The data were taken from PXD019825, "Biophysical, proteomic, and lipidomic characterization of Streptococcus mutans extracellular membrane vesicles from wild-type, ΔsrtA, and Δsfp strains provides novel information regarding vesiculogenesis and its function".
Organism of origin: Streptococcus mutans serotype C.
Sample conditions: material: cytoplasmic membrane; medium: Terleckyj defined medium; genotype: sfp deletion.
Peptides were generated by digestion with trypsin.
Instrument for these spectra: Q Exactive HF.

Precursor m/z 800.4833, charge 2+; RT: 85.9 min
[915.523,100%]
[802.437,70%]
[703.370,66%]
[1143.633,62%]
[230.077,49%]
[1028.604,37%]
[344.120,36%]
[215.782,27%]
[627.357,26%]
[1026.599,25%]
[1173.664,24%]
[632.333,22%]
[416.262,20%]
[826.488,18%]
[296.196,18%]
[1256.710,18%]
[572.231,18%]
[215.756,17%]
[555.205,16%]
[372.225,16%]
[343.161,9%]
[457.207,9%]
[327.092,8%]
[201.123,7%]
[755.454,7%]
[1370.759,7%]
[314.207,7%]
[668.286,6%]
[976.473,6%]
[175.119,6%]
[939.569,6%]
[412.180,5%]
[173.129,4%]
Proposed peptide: LSLLFSLAKPLNQR 99%
Mods: none | Formula: C74H126N20O19 | Theoretical neutral mass: 1598.9508 Da | Mass error: +0.8 ppm | Explained intensity: 19% | Bond coverage: 9 of 13 | Residues whose order the peaks leave open: L1-S2, P10-Q13
Peak annotations: a2 = 173.129, y1 = 175.119, b2 = 201.123, b3-H2O = 296.196, b3 = 314.207, y5 = 627.357, y6 = 755.454, y7 = 826.488, y8 = 939.569, y9 = 1026.599, y10 = 1173.664